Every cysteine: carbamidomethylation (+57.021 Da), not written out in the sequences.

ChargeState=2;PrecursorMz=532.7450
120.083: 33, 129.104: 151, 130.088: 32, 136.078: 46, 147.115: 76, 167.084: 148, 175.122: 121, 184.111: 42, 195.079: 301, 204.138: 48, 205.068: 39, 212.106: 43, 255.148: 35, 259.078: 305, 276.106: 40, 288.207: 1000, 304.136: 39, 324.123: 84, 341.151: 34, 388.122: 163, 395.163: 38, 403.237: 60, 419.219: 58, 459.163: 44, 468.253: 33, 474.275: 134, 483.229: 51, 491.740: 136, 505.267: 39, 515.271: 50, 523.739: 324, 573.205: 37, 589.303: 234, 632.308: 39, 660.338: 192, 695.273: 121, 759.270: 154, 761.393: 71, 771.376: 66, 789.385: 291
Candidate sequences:
1) QM[+15.9949]EADADIR (prob. 99%)
Modified residues: oxidation on M2
Calculated mass: 1063.4604 Da
Precursor error: +14.1 ppm
Bond coverage: 7 of 8
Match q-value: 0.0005
Source protein: Trigger factor (tig, A0A4R9CHU2)
Fragment matches: 288.207 [y2], 523.739 [precursor-H2O++], 259.078 [b2-NH3], 789.385 [y7], 589.303 [y5], 660.338 [y6], 388.122 [b3-NH3], 759.270 [b7-H2O], 474.275 [y4], 175.122 [y1], 771.376 [y7-H2O], 403.237 [y3], 459.163 [b4-NH3], 212.106 [b2-CH4SO], 276.106 [b2], 573.205 [b5-H2O], 341.151 [b3-CH4SO]

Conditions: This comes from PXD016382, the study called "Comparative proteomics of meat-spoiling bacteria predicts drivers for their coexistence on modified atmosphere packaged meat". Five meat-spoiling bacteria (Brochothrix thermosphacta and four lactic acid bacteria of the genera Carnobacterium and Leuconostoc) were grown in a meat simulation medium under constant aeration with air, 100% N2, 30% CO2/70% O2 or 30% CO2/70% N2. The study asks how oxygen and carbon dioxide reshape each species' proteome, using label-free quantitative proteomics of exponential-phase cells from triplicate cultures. Sample details: material: bacterial cells; medium: meat simulation medium; time: exponential growth phase. The digestion used trypsin. The fragmentation method was HCD, and the measurements were made on Q Exactive HF-X.